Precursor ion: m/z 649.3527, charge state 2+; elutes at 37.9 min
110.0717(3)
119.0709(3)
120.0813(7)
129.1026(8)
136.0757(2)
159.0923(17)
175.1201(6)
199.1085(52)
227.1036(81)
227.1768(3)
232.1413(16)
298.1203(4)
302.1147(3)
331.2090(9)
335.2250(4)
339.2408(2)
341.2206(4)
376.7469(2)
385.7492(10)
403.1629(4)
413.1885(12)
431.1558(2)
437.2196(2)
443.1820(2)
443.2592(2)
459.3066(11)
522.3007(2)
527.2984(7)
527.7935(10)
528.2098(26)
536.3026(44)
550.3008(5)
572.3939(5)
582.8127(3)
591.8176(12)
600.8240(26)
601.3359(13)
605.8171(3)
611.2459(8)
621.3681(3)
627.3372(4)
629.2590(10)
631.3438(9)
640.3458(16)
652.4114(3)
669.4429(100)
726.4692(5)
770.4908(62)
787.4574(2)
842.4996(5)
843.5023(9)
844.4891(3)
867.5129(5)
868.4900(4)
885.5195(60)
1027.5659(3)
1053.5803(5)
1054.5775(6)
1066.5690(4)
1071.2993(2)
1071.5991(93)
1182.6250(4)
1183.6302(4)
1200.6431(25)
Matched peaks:
y_1 +R: 175.1201
y_2 +G: 232.1413
y_3 +V: 331.2090
y_4 +K: 459.3066
y_5 +I: 572.3939
y_6 +P: 669.4429
y_6++: 335.2250
y_7 +T: 770.4908
y_7++: 385.7492
y_8 +D: 885.5195
y_8++: 443.2592
y_9 +W: 1071.5991
y_9++: 536.3026
y_10 +E: 1200.6431
y_10++: 600.8240
b_2 +PE: 227.1036
b_4 +WD: 528.2098
b_5 +T: 629.2590
b_9: 1066.5690
y_6-NH3: 652.4114
y_7-H2O++: 376.7469
y_8-H2O: 867.5129
y_8-NH3: 868.4900
y_9-H2O: 1053.5803
y_9-NH3: 1054.5775
y_9-H2O++: 527.2984
y_9-NH3++: 527.7935
y_10-H2O: 1182.6250
y_10-H2O++: 591.8176
b_5-H2O: 611.2459
a_2: 199.1085
p-H2O++: 640.3458
int. WD: 302.1147
int. PIK: 339.2408
int. WDT: 403.1629
int. EWD: 431.1558
immonium W: 159.0923
y_10-H2O isotope: 1183.6302
Ranked matches:
- PEWDTPIKVGR	99%
PTMs: none | Share of listed intensity explained: 86% | Backbone bonds with an ion: 10 of 10 | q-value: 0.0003 | Protein match: Glutamate synthase (NADPH/NADH) small chain (SAMN02745219_02206, A0A1M6I5E3) | Measured neutral mass: 1296.691 Da | Specificity: one end was not made by the enzyme

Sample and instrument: Sample origin: Desulfofundulus sp. TPOSR. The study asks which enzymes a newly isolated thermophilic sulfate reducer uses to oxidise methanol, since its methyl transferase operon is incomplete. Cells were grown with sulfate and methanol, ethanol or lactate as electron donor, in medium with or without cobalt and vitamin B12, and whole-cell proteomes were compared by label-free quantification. Proteolytic enzyme: trypsin. How were the spectra acquired? On Orbitrap Exploris 480, using HCD.